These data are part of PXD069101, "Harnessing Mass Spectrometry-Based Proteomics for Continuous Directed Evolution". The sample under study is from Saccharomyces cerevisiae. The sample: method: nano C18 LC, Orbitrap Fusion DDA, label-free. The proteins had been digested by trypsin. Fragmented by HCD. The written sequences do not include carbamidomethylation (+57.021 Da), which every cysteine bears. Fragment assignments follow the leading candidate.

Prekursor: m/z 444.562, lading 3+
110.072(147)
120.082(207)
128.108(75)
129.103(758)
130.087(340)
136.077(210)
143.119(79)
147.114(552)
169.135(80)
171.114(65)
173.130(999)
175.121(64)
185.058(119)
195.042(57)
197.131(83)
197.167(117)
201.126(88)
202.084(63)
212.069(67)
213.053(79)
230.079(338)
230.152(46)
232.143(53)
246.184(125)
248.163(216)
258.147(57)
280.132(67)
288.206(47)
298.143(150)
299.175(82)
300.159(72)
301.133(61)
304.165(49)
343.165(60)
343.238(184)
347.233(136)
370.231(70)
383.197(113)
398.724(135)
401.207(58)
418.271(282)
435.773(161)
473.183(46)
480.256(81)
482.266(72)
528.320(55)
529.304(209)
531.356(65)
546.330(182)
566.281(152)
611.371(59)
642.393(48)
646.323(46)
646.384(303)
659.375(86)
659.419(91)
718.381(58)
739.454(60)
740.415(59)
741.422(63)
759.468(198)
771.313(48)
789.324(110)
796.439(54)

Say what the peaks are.
147.114 is y1, 246.184 is y2, 343.238 is y3, 659.375 is y6, 796.439 is y7, 398.724 is y7++, 480.256 is y8++, 566.281 is y10++, 201.126 is b2, 258.147 is b3, 129.103 is y1-H2O, 130.087 is y1-NH3, 173.130 is a2, 230.152 is a3, 473.183 is int GDYH, 110.072 is imm(H), 136.077 is imm(Y)

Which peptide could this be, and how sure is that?
SIGDYHSTQPVK
Certainty: 99%
Could also be: nothing close
Likely interfering peptide: KIDAITVK, charge 2, m/z 444.29; its peaks: 347.233 is y3, 531.356 is y5, 642.393 is b6, 646.384 is y6, 759.468 is y7